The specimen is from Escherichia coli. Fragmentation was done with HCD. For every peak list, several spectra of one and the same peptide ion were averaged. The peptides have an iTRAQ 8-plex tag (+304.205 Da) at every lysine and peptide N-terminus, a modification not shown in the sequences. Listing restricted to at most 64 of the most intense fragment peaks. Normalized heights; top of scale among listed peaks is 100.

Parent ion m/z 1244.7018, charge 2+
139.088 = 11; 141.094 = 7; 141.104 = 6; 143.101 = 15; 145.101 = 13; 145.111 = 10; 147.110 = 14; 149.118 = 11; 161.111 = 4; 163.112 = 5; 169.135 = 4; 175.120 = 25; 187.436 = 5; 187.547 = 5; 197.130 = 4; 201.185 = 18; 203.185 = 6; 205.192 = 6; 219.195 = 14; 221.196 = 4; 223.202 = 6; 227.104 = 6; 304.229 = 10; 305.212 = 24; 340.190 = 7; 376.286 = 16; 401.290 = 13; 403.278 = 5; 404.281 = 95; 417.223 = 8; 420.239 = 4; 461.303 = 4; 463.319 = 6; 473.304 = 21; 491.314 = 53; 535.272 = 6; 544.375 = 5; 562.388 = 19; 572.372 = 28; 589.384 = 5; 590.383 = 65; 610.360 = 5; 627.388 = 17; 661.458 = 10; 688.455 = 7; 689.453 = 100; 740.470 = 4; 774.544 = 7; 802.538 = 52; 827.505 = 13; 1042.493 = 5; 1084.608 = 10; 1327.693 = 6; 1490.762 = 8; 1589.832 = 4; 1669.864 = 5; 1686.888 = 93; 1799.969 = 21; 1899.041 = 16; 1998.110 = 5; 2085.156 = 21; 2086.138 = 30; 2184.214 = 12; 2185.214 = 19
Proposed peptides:
  VSVVIPVYNEQESLPELIR (near certain, 99%)
Calculated mass: 2487.3891 Da
Intensity explained: 80%
From protein: Undecaprenyl-phosphate 4-deoxy-4-formamido-L-arabinose transferase (arnC, P77757)
Protein's organism: Escherichia coli
Peaks accounted for: 169.135 internal PV-CO; 175.120 y1; 197.130 internal PV; 227.104 internal PE; 305.212 cleaved tag; 340.190 internal LPE; 376.286 a1; 401.290 y3; 404.281 b1; 463.319 a2; 473.304 b2-H2O; 491.314 b2; 562.388 a3; 572.372 b3-H2O; 590.383 b3; 610.360 y5-NH3; 627.388 y5; 661.458 a4; 689.453 b4; 740.470 y6; 774.544 a5; 802.538 b5; 827.505 y7; 1084.608 y9; 1327.693 y11; 1490.762 y12; 1589.832 y13; 1669.864 y14-NH3; 1686.888 y14; 1799.969 y15; 1899.041 y16; 1998.110 y17; 2085.156 y18; 2086.138 y18 M+1; 2184.214 b17-NH3; 2185.214 b17-NH3 M+1